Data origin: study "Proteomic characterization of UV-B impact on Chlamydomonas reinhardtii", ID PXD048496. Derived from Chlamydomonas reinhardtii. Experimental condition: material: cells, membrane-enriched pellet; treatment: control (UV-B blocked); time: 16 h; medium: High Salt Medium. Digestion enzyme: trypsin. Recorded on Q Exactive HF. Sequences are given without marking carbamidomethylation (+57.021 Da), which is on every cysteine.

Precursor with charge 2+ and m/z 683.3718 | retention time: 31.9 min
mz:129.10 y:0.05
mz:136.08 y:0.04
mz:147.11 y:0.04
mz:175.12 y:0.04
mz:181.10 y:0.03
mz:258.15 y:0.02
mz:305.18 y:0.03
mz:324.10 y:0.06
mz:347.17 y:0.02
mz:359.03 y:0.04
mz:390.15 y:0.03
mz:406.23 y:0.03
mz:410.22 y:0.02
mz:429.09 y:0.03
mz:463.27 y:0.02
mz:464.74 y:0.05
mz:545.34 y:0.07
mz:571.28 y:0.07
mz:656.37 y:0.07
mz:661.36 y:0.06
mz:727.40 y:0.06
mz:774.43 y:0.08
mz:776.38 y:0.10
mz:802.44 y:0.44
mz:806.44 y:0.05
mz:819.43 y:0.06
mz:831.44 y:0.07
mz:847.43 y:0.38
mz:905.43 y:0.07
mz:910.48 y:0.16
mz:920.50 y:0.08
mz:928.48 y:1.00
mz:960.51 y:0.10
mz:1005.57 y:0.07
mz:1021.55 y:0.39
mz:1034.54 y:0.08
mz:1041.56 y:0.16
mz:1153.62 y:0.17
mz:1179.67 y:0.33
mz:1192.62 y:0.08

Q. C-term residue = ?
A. K, that is, lysine.

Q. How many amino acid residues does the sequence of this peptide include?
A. It contains 12 residues.

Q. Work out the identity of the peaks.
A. {"y1-H2O+": 129.10, "Imm-Y": 136.08, "y1+": 147.11, "y3+": 305.18, "y4+": 406.23, "b5+": 571.28, "b7+": 847.43, "b8+": 960.51, "y10+": 1179.67}

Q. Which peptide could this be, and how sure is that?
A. ADLRDLYITSAK
Conf.: 99%
Probably co-isolated: YCLPNGDSGIIR, charge 2, m/z 682.83; its peaks: y1+ 175.12, b2+ 324.10, y5+ 545.34, y8+ 831.44, y9+ 928.48, y10+ 1041.56